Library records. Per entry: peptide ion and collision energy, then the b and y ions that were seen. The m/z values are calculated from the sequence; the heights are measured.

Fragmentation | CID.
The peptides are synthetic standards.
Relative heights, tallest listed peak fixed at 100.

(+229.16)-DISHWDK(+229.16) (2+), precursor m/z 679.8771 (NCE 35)
376.276 <100.00> (y1+)
983.478 <75.00> (b6+)
345.197 <37.01> (b1+)
901.473 <33.01> (y5+)
545.313 <25.00> (b3+)
491.303 <22.00> (y2+)
814.441 <22.00> (y4+)
458.281 <20.00> (b2+)
1014.557 <18.99> (y6+)
868.451 <11.00> (b5+)
682.372 <6.00> (b4+)
407.724 <4.00> (y4++)
492.243 <4.00> (b6++)
507.782 <3.00> (y6++)
451.240 <1.00> (y5++)

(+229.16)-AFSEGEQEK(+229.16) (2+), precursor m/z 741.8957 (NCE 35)
819.441 <100.00> (y5+)
664.350 <94.38> (b4+)
1182.584 <77.44> (y8+)
1035.516 <64.79> (y7+)
1107.516 <61.96> (b8+)
376.276 <56.35> (y1+)
633.377 <56.35> (y3+)
850.414 <54.93> (b6+)
301.207 <30.98> (b1+)
448.276 <30.98> (b2+)
978.473 <30.98> (b7+)
505.318 <25.34> (y2+)
948.484 <25.34> (y6+)
535.308 <18.31> (b3+)
721.372 <16.91> (b5+)
762.419 <8.45> (y4+)
474.745 <4.23> (y6++)
518.261 <1.41> (y7++)

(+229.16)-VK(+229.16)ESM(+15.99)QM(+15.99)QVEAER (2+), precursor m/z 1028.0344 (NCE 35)
815.539 <100.00> (b3+)
375.199 <33.33> (y3+)
686.497 <33.33> (b2+)
1177.665 <33.33> (b6+)

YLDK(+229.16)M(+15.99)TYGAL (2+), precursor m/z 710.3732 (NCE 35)
644.826 <100.00> (b9++)
580.797 <18.01> (b7++)
997.523 <15.00> (b6+)
572.299 <13.00> (y8++)
609.307 <12.00> (b8++)
896.475 <11.00> (b5+)
749.440 <9.00> (b4+)
524.271 <8.00> (y5+)
423.224 <7.00> (y4+)
1160.586 <7.00> (b7+)
1143.592 <6.00> (y8+)
671.307 <5.00> (y6+)
392.182 <4.00> (b3+)
514.786 <4.00> (y7++)
1028.565 <4.00> (y7+)
499.265 <3.00> (b6++)
628.842 <2.00> (y9++)
260.160 <1.00> (y3+)
277.155 <1.00> (b2+)
448.741 <1.00> (b5++)
1217.607 <1.00> (b8+)

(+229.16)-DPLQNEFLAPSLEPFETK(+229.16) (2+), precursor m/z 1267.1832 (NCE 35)
1186.631 <100.00> (b8+)
850.487 <87.99> (y5+)
1276.699 <83.01> (y9+)
1347.736 <54.98> (y10+)
1073.547 <47.00> (b7+)
926.478 <35.01> (b6+)
1683.879 <21.00> (b13+)
1460.820 <20.00> (y11+)
979.530 <17.00> (y6+)
1607.888 <17.00> (y12+)
797.435 <14.00> (b5+)
683.393 <13.00> (b4+)
1257.668 <13.00> (b9+)
477.323 <11.00> (y2+)
1179.646 <11.00> (y8+)
1092.614 <9.00> (y7+)
555.334 <7.00> (b3+)
606.366 <7.00> (y3+)
1850.974 <7.00> (y14+)
1554.837 <6.00> (b12+)
1046.562 <4.00> (y16++)
376.276 <3.00> (y1+)
1736.931 <3.00> (y13+)
442.250 <2.00> (b2+)
753.434 <2.00> (y4+)
1095.088 <2.00> (y17++)
1354.720 <2.00> (b10+)
1441.752 <2.00> (b11+)
1928.000 <1.00> (b15+)

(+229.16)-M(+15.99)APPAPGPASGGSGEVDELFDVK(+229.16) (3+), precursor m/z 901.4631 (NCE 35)
713.385 <100.00> (b5+)
376.276 <34.01> (y1+)
737.440 <31.01> (y4+)
995.502 <27.00> (y18++)
590.371 <25.00> (y3+)
448.243 <18.99> (b2+)
475.344 <14.00> (y2+)
1094.593 <13.00> (y7+)
850.524 <12.00> (y5+)
377.206 <9.00> (b1+)
867.460 <9.00> (b7+)
1035.549 <9.00> (b9+)
1193.661 <8.00> (y8+)
979.566 <7.00> (y6+)
869.938 <6.00> (y15++)
1122.582 <6.00> (b10+)
834.420 <5.00> (y14++)
1236.624 <5.00> (b12+)
790.904 <4.00> (y13++)
661.856 <3.00> (y9++)
733.882 <3.00> (y11++)
762.393 <3.00> (y12++)
918.465 <3.00> (y16++)
1128.073 <3.00> (y21++)
1179.603 <3.00> (b11+)
1323.656 <3.00> (b13+)
642.348 <2.00> (b4+)
1031.021 <2.00> (y19++)
1322.704 <2.00> (y9+)
1379.726 <2.00> (y10+)
1509.720 <2.00> (b15+)
1608.789 <2.00> (b16+)
547.800 <1.00> (y7++)
690.366 <1.00> (y10++)
946.976 <1.00> (y17++)
1380.678 <1.00> (b14+)

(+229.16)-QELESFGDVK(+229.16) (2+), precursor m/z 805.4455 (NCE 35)
1135.547 <100.00> (b8+)
475.344 <87.99> (y2+)
729.398 <40.99> (b4+)
881.493 <36.01> (y6+)
487.271 <30.00> (b2+)
1123.620 <22.00> (y8+)
1252.662 <20.00> (y9+)
647.393 <17.00> (y4+)
376.276 <16.00> (y1+)
600.355 <15.00> (b3+)
1010.536 <15.00> (y7+)
1234.615 <15.00> (b9+)
358.229 <12.00> (b1+)
794.461 <11.00> (y5+)
816.430 <11.00> (b5+)
963.498 <9.00> (b6+)
1020.520 <6.00> (b7+)
590.371 <5.00> (y3+)

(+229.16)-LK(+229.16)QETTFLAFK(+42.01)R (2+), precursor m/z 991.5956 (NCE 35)
745.953 <100.00> (b9++)
820.472 <85.99> (y11++)
710.434 <73.00> (b8++)
1025.578 <68.02> (y8+)
957.613 <64.99> (b4+)
653.892 <56.01> (b7++)
1306.777 <56.01> (b7+)
1490.898 <52.98> (b9+)
1282.679 <48.00> (y10+)
1419.861 <47.00> (b8+)
1808.072 <45.00> (b11+)
700.512 <43.99> (b2+)
676.414 <42.99> (y5+)
1639.937 <41.99> (y11+)
828.571 <39.99> (b3+)
904.540 <36.01> (b11++)
1154.620 <33.01> (y9+)
563.330 <31.01> (y4+)
819.487 <27.00> (b10++)
823.482 <24.00> (y6+)
924.530 <24.00> (y7+)
1637.967 <24.00> (b10+)
1159.709 <21.00> (b6+)
580.358 <18.99> (b6++)
1058.661 <17.00> (b5+)
343.254 <16.00> (b1+)
492.293 <12.00> (y3+)
345.224 <8.00> (y2+)
641.843 <3.00> (y10++)
513.293 <1.00> (y8++)

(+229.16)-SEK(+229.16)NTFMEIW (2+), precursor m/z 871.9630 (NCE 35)
713.376 <100.00> (b8++)
769.918 <72.02> (b9++)
649.344 <13.00> (y8++)
583.335 <5.00> (b6++)
509.800 <3.00> (b5++)
1165.662 <2.00> (b6+)
1297.681 <2.00> (y8+)
1425.745 <2.00> (b8+)
803.503 <1.00> (b3+)
826.380 <1.00> (y6+)
1296.702 <1.00> (b7+)

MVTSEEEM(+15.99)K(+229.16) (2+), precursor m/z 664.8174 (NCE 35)
549.763 <100.00> (y7++)
781.396 <46.00> (y4+)
376.276 <40.99> (y1+)
523.311 <36.01> (y2+)
652.354 <29.00> (y3+)
997.471 <23.00> (y6+)
1098.519 <17.00> (y7+)
910.439 <15.00> (y5+)
548.238 <12.00> (b5+)
332.164 <11.00> (b3+)
599.297 <11.00> (y8++)
499.239 <10.00> (y6++)
806.324 <10.00> (b7+)
953.359 <10.00> (b8+)
677.281 <7.00> (b6+)
231.116 <6.00> (b2+)
455.723 <4.00> (y5++)
419.196 <3.00> (b4+)

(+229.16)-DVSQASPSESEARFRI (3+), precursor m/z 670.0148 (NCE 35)
832.424 <100.00> (y15++)
817.425 <92.86> (b6+)
439.746 <55.37> (y7++)
730.393 <55.37> (b5+)
331.708 <50.00> (y5++)
659.356 <42.86> (b4+)
782.889 <37.52> (y14++)
345.197 <35.71> (b1+)
531.298 <35.71> (b3+)
596.309 <32.14> (y10++)
787.386 <30.36> (b13++)
1130.553 <30.36> (b9+)
639.826 <25.00> (y11++)
444.266 <17.86> (b2+)
860.921 <16.07> (b14++)
435.271 <14.29> (y3+)
1346.627 <12.50> (b11+)
591.373 <10.71> (y4+)
739.373 <10.71> (y13++)
662.410 <8.93> (y5+)
878.484 <7.14> (y7+)
296.190 <5.36> (y4++)
547.783 <5.36> (y9++)
1001.510 <5.36> (b8+)
504.267 <3.57> (y8++)
791.452 <3.57> (y6+)
1191.612 <3.57> (y10+)
396.230 <1.79> (y6++)

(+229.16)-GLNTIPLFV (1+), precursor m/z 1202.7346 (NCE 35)
728.450 <100.00> (b5+)
615.366 <34.01> (b4+)
1085.656 <26.00> (b8+)
938.587 <17.00> (b7+)
514.319 <12.00> (b3+)
400.276 <3.00> (b2+)
825.503 <2.00> (b6+)
475.292 <1.00> (y4+)
588.376 <1.00> (y5+)

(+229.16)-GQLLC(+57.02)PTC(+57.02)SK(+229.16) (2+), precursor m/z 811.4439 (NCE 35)
821.439 <100.00> (y5+)
981.469 <93.02> (y6+)
641.418 <72.02> (b4+)
801.449 <64.99> (b5+)
528.334 <54.98> (b3+)
1094.554 <43.99> (y7+)
415.250 <37.99> (b2+)
491.238 <26.00> (y6++)
1207.638 <18.99> (y8+)
623.338 <17.00> (y3+)
376.276 <16.00> (y1+)
463.308 <15.00> (y2+)
287.192 <8.00> (b1+)
724.386 <8.00> (y4+)
1246.612 <8.00> (b9+)
999.549 <7.00> (b7+)
1159.580 <6.00> (b8+)
1335.696 <3.00> (y9+)
547.780 <2.00> (y7++)

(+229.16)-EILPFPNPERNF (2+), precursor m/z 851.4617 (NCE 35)
1117.542 <100.00> (y9+)
585.381 <46.00> (b3+)
472.297 <36.01> (b2+)
829.502 <26.00> (b5+)
359.213 <24.00> (b1+)
1230.627 <23.00> (y10+)
873.421 <20.00> (y7+)
768.922 <17.00> (b11++)
1343.711 <15.00> (y11+)
711.901 <14.00> (b10++)
1040.598 <14.00> (b7+)
662.326 <8.00> (y5+)
436.230 <7.00> (y3+)
1266.693 <6.00> (b9+)
682.434 <5.00> (b4+)
1020.490 <5.00> (y8+)
776.369 <2.00> (y6+)